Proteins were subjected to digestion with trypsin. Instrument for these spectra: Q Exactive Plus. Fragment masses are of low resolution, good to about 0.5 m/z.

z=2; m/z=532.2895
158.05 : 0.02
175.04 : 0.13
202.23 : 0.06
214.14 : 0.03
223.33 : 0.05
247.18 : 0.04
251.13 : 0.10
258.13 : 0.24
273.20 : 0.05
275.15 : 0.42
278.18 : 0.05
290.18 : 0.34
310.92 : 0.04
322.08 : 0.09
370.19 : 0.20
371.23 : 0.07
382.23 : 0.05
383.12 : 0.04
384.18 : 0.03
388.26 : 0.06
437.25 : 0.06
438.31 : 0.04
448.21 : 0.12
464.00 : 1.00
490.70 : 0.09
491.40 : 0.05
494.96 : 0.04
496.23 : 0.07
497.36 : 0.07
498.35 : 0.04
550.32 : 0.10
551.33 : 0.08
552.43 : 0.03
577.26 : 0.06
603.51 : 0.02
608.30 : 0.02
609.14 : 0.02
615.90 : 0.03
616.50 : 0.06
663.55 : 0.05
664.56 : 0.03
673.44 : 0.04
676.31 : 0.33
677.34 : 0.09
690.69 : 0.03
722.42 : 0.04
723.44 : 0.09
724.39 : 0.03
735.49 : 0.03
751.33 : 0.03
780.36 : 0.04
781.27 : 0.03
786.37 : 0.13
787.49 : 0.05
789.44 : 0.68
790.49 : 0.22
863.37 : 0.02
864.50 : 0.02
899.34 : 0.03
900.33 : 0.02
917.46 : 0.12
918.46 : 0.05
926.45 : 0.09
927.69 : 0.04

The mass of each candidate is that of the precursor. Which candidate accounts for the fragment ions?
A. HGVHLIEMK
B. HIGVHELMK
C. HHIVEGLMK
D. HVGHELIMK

Option C: HHIVEGLMK.

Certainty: 0.99
Peak identities: {"247.18": "a(2)", "275.15": "b(2)", "278.18": "y(2)", "370.19": "b(3)-H2O", "371.23": "b(3)-H2O 13C", "388.26": "b(3)", "448.21": "y(4)", "464.00": "y(8)(2+)", "577.26": "y(5)", "673.44": "b(6)", "676.31": "y(6)", "677.34": "y(6) 13C", "786.37": "b(7)", "787.49": "b(7) 13C", "789.44": "y(7)", "790.49": "y(7) 13C", "899.34": "b(8)-H2O", "900.33": "b(8)-H2O 13C", "917.46": "b(8)", "918.46": "b(8) 13C", "926.45": "y(8)"}